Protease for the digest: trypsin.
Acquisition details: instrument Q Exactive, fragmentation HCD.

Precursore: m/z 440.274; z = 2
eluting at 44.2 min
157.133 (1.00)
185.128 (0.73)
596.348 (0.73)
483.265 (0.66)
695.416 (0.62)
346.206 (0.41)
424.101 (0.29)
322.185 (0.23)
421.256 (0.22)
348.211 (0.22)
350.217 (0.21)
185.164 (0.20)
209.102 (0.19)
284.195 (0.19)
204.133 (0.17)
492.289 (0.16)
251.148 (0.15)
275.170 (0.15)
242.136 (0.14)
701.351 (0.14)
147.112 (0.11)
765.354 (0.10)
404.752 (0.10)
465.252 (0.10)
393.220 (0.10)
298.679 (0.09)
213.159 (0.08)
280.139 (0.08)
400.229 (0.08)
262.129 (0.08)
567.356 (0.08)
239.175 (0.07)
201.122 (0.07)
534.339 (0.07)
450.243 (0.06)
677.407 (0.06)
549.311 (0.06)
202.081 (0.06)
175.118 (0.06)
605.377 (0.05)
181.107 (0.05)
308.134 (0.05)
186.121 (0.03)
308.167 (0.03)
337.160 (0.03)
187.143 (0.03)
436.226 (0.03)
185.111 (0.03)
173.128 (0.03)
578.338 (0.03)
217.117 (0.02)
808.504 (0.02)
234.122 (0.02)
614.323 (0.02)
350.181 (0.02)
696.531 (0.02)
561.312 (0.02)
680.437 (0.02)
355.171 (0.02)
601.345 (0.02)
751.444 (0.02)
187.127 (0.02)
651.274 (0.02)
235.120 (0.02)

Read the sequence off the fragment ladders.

The precursor at m/z 440.274, charge 2+, has a neutral mass of 878.533 Da.

Take water plus a proton (19.018) as the start and read the y series from the C-terminus:
y1 147.112: +128.094 = K
y2 204.133: +57.021 = G
y3 275.170: +71.037 = A
y4 346.206: +71.036 = A
y5 483.265: +137.059 = H
y6 596.348: +113.083 = L/I
y7 695.416: +99.068 = V
y8 808.504: +113.088 = L/I
Going from the last y ion to the whole peptide (MH+): 71.04 = A

In the b series, reading runs from the N-terminus and begins at a proton (1.007):
b2 185.128: +184.121 = possibly A + L/I
b3 284.195: +99.067 = V
b5 534.339: +250.144 = possibly H + L/I
b6 605.377: +71.038 = A
What remains between the final b ion and the whole peptide (MH+, less water)? 256.15 = possibly K + Q

Matched peptide: ALVLHAAGK. Calculated mass: 878.534 Da. The steps do not tell L from I, so the letters chosen there are not shown by the ladders.

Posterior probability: 0.99
Assigned peaks:
ion	m/z
y1	147.11
a2	157.13
internal HA-CO	181.11
b2	185.13
internal LV-CO	185.16
y2-H2O	186.12
y2	204.13
internal HA	209.10
internal LV	213.16
y5++	242.14
internal LH	251.15
y3	275.17
internal HAA	280.14
b3	284.20
y6++	298.68
internal LHA	322.19
internal HAAG	337.16
y4	346.21
y7++	348.21
internal VLH	350.22
internal LHAA	393.22
y8++	404.75
internal VLHA	421.26
y5	483.27
b5	534.34
y6	596.35
b6	605.38
y7	695.42
y8	808.50